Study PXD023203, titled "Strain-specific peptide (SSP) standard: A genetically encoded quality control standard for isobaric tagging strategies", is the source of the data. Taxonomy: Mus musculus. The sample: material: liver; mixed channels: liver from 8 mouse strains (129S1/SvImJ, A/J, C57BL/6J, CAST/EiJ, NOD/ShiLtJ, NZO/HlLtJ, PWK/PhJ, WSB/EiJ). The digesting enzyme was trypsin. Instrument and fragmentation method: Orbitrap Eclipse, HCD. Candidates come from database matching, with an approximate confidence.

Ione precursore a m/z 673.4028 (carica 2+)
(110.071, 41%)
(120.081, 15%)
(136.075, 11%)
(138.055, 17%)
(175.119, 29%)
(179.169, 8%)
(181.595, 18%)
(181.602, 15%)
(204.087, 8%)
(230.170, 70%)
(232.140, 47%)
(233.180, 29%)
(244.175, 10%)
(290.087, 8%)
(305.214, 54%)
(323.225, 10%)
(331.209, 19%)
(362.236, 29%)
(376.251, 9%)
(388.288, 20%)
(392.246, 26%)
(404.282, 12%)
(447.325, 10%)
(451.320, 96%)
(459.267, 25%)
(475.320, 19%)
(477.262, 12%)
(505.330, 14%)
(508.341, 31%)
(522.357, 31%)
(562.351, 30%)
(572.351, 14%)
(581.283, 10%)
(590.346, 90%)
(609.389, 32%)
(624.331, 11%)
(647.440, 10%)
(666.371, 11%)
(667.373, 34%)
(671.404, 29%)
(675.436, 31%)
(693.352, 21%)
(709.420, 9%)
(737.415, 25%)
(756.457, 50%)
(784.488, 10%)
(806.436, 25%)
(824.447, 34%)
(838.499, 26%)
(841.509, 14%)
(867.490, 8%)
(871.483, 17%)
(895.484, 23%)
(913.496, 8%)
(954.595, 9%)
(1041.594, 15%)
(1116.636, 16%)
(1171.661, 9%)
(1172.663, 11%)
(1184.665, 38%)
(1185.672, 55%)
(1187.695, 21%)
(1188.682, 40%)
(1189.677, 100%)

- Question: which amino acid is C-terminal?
  Lysine, i.e. K.

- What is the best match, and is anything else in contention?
  (+304.21)-GLDFSAK(+304.21), probability 0.99

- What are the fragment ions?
  - y1+, 451.320
- y2+, 522.357
- y3+, 609.389
- y4+, 756.457
- y5+, 871.483
- b1+, 362.236
- b2+, 475.320
- b3+, 590.346
- b4+, 737.415
- b5+, 824.447
- b6+, 895.484
- y2-NH3+, 505.330
- b5-H2O+, 806.436
- a2+, 447.325
- a3+, 562.351
- a4+, 709.420
- a6+, 867.490
- F immonium, 120.081
- whole tag, 305.214

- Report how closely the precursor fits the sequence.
  Using the theoretical m/z of 673.4022, one obtains an error of +0.9 ppm.

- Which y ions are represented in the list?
  y1, y2, y3, y4 and y5.

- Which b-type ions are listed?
  b1, b2, b3, b4, b5 and b6.